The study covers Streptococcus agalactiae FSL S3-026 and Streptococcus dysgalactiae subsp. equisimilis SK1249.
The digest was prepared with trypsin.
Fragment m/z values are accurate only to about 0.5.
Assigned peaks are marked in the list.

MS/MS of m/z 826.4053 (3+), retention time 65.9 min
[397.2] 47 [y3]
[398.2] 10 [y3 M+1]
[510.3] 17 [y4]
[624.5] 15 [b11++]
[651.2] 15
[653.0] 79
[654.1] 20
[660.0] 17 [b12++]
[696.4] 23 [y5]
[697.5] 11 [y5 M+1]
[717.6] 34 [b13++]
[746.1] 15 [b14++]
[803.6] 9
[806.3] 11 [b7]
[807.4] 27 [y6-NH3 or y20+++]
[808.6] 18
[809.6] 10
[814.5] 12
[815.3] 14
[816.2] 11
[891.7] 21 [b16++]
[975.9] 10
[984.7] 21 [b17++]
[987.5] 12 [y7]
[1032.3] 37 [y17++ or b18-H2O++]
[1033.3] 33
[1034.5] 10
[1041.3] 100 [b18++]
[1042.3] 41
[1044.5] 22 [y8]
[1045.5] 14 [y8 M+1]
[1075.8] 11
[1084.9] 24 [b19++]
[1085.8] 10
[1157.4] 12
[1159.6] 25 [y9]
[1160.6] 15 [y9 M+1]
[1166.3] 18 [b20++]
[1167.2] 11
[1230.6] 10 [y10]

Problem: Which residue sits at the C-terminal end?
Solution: Residue: lysine (K).

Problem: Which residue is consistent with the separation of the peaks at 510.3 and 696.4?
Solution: The observed gap, 186.1, agrees with the residue mass of tryptophan (W), 186.1.

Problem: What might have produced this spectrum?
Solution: GDKINYDQVLTADGYQWISYK
Probability correct: 99%

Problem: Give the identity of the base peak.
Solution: Identity of m/z 1041.3: b18++ - the first 18 residues (GDKINYDQVLTADGYQWI), charge 2+.

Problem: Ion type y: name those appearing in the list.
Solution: y3, y4, y5, y7, y8, y9 and y10.

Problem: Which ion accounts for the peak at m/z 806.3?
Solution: m/z 806.3 is identified as b7, representing the first 7 residues (GDKINYD), charge 1+.

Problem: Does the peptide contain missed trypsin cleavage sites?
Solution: It contains 1, located after K3.